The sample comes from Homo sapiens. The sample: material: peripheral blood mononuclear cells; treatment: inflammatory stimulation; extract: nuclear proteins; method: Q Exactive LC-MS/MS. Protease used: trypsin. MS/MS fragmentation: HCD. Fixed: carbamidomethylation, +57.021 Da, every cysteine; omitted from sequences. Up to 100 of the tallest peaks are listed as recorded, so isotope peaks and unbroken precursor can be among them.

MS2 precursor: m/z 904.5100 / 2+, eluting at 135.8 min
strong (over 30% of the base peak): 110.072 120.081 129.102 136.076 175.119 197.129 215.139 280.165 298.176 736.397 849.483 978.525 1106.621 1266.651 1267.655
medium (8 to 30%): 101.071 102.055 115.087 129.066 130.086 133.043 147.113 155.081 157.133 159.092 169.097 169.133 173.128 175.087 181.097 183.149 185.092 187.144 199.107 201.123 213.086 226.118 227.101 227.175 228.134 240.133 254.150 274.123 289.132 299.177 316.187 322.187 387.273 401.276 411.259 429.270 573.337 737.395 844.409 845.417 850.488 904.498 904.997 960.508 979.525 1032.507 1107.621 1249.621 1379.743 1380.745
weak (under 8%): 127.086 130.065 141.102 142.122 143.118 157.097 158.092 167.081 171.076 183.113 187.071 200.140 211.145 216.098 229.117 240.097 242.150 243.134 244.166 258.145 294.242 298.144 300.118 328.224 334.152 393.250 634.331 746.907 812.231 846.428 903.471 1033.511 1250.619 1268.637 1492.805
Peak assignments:
  175.119 y1
  387.273 y3
  573.337 y5
  736.397 y6
  849.483 y7
  978.525 y8
  1106.621 y9
  1266.651 y10
  1379.743 y11
  1492.805 y12
  746.907 y12 2+
  215.139 b2
  316.187 b3
  429.270 b4
  158.092 y1-NH3
  960.508 y8-H2O
  1249.621 y10-NH3
  197.129 b2-H2O
  298.176 b3-H2O
  411.259 b4-H2O
  187.144 a2
  401.276 a4
  904.498 precursor 2+
  187.071 int. GE
  201.123 int. EV-CO
  227.175 int. LL
  229.117 int. EV
  240.133 int. KE-H2O
  243.134 int. EL
  258.145 int. KE
  274.123 int. LC
  289.132 int. CK
  328.224 int. TLL
  102.055 Imm-E
  133.043 Imm-C(cam)
  136.076 Imm-Y
  299.177 b3-H2O isotope
  737.395 y6 isotope
  850.488 y7 isotope
  904.997 precursor 2+ isotope
  979.525 y8 isotope
  1107.621 y9 isotope
  1250.619 y10-NH3 isotope
  1267.655 y10 isotope
  1380.745 y11 isotope
Candidate: LTTLLCKELYGEVIR - 0.90
Mods: only the fixed ones; Molecular formula: C81H138N20O24S; Precursor error: +7.8 ppm; Explained intensity: 62%; Bond coverage: 11 of 14; Protein: Phosphatidylinositol 3,4,5-trisphosphate 5-phosphatase 1 (INPP5D, Q92835); Taxon: Homo sapiens; Neutral mass: 1807.005 Da